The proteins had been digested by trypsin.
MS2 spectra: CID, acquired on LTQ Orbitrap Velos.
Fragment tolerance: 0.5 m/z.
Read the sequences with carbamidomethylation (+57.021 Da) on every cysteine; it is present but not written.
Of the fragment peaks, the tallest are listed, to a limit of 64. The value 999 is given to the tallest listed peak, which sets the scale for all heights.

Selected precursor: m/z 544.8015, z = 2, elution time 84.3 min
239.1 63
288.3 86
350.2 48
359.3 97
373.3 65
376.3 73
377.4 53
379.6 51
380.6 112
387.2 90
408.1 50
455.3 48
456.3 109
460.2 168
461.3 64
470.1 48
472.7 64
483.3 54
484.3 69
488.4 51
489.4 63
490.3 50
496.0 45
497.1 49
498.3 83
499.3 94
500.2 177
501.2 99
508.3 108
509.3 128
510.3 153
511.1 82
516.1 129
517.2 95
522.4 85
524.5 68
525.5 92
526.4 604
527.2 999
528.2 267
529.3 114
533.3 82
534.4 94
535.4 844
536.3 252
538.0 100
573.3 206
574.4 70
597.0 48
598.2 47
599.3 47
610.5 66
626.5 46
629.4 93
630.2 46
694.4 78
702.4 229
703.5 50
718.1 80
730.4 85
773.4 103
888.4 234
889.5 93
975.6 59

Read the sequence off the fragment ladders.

Precursor m/z 544.8015, charge 2+, neutral mass 1087.588 Da.

y series, reading in from the C-terminus, initial value water plus a proton (19.018):
y? 359.3: +340.3 = residues not identified by this step
y? 460.2: +100.9 = T
y? 573.3: +113.1 = L/I
y? 702.4: +129.1 = E
y? 773.4: +71.0 = A
y? 888.4: +115.0 = D
y? 975.6: +87.2 = S
Delta mass, final y ion to intact peptide (MH+): 113.0 = L/I

b ladder, starting at 1.007 for a proton, read from the N-terminus:
b? 516.1: +515.1 = residues not identified by this step
b? 629.4: +113.3 = L/I
b? 730.4: +101.0 = T
MH+ less water exceeds the last b ion by 340.2, corresponding to residues not identified by this step

Partial sequence: LSDAELT[340.3]. L is written for L/I.

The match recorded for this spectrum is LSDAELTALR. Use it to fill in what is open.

Gap 340.3 -> ALR (340.222)
Calculated mass 1087.587 Da; observed 1087.588 Da.

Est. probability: 99%
Marked peaks: y3+ (359.3), y4+ (460.2), y5+ (573.3), y6+ (702.4), y7+ (773.4), y8+ (888.4), y9+ (975.6), b5+ (516.1), b6+ (629.4), b7+ (730.4), b4+ or y7++ (387.2), parent-H2O++ (535.4), y4+ iso1 (461.3), y5+ iso1 (574.4), b6+ iso1 (630.2), y6+ iso1 (703.5), y8+ iso1 (889.5)